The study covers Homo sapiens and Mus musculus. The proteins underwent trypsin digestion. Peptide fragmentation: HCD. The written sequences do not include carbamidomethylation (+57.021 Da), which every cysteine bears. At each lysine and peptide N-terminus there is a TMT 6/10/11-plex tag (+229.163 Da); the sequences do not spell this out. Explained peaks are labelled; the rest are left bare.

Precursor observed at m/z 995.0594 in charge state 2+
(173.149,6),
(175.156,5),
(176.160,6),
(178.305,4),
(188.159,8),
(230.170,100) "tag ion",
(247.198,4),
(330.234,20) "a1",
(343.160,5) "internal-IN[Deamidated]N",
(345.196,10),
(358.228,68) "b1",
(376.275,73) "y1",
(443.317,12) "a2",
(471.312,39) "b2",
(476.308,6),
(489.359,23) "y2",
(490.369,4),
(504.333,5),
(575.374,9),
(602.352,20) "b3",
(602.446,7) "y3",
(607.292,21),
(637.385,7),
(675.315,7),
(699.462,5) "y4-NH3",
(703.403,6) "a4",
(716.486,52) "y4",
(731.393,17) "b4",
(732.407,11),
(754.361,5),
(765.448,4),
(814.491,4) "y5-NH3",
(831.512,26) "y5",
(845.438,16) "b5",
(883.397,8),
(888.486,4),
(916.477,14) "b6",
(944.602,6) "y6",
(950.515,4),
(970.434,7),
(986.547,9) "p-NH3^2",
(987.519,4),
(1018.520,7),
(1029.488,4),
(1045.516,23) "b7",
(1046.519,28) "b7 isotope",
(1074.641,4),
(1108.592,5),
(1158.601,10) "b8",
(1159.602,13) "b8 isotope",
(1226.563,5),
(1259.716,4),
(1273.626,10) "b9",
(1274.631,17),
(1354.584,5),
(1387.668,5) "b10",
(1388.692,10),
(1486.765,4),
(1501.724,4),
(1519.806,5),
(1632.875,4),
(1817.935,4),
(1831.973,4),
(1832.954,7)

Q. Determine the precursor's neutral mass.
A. Evaluating 2 × (m/z − 1.00728) gives 1988.104 Da.

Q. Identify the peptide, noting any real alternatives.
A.
1. QIMENAEIN[Deamidated]NIIK	0.99

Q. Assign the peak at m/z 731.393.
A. m/z 731.393: b4, the first 4 residues (QIME), charge 1+.